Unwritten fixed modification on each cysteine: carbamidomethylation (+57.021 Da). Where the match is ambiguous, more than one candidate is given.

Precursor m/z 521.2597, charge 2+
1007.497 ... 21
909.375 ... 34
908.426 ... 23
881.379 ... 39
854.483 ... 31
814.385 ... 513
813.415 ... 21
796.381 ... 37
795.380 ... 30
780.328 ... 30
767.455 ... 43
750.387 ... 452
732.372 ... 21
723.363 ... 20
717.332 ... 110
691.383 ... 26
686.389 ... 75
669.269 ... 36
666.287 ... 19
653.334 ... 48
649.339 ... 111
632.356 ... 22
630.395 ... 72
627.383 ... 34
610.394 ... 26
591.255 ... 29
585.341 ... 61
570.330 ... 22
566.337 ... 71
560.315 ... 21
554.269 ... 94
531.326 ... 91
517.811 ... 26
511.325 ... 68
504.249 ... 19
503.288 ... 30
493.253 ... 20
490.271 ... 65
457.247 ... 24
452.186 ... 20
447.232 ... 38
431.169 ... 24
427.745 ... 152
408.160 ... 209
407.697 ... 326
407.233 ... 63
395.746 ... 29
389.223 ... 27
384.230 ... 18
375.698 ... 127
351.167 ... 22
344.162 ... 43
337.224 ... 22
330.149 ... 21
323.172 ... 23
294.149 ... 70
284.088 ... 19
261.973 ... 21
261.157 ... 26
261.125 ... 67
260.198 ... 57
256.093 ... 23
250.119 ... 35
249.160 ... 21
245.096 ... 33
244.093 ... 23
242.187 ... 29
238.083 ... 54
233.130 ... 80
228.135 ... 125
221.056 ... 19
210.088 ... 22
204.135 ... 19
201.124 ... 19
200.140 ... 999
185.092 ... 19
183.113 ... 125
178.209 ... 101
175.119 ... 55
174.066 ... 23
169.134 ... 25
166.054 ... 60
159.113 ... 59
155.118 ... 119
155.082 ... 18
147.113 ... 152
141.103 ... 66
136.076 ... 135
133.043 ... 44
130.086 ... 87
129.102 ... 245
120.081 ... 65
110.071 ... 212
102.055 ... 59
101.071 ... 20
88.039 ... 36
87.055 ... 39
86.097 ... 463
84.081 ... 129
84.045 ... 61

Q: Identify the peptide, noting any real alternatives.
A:
- NIPYM[+15.9949]LKM[+15.9949], high, 99%

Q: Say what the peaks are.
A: 200.14 = a2, 814.39 = y6, 86.10 = imm. L/I, 750.39 = y6-CH4SO, 407.70 = y6++, 408.16 = internal PYM[+15.9949], 136.08 = imm. Y, 84.08 = imm. K-NH3, 375.70 = y6-CH4SO++, 228.14 = b2, 649.34 = internal PYM[+15.9949]LK, 717.33 = y5, 554.27 = y4, 294.15 = y2, 490.27 = y4-CH4SO, 407.23 = y3, 166.05 = y1, 102.06 = y1-CH4SO, 653.33 = y5-CH4SO, 87.06 = a1, 389.22 = y3-H2O